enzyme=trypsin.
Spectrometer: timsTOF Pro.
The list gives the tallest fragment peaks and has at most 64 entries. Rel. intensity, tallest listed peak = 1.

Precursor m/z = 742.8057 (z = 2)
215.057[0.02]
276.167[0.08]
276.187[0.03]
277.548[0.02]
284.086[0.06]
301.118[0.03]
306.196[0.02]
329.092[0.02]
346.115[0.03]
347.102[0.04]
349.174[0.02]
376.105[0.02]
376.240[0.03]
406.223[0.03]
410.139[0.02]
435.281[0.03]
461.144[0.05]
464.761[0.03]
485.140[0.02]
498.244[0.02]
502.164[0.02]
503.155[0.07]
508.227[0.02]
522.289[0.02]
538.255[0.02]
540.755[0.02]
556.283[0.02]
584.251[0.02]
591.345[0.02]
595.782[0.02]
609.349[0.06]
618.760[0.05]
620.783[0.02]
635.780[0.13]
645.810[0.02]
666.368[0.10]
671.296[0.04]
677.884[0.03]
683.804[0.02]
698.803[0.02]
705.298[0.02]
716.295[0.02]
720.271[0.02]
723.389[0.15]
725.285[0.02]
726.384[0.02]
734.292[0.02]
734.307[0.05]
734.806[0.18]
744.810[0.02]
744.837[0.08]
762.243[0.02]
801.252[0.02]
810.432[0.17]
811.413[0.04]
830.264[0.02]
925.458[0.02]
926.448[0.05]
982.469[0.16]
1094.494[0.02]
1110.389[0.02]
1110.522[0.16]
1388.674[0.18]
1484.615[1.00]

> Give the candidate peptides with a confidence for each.
(fo)-DAC(cam)QGDSGGPHVTR
Match confidence: very likely, 85%
Alternative assignments: none of these (long shot, 15%)

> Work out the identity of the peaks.
276.167 = y2; 347.102 = a3; 461.144 = int(C(cam)QGD); 485.140 = b4-H2O; 503.155 = b4; 591.345 = y5-H2O; 609.349 = y5; 635.780 = y12 2+; 666.368 = y6; 671.296 = y13 2+; 723.389 = y7; 734.307 = parent-NH3 2+; 762.243 = b7; 801.252 = b8-H2O; 810.432 = y8; 925.458 = y9; 982.469 = y10; 1110.389 = b11; 1110.522 = y11; 1484.615 = parent

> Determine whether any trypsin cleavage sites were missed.
No.

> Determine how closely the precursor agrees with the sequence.
The m/z calculates to 742.8128, so the error is -9.5 ppm.

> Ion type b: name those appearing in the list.
b4, b7 and b11.

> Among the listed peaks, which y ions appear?
y2, y5, y6, y7, y8, y9, y10, y11, y12 and y13.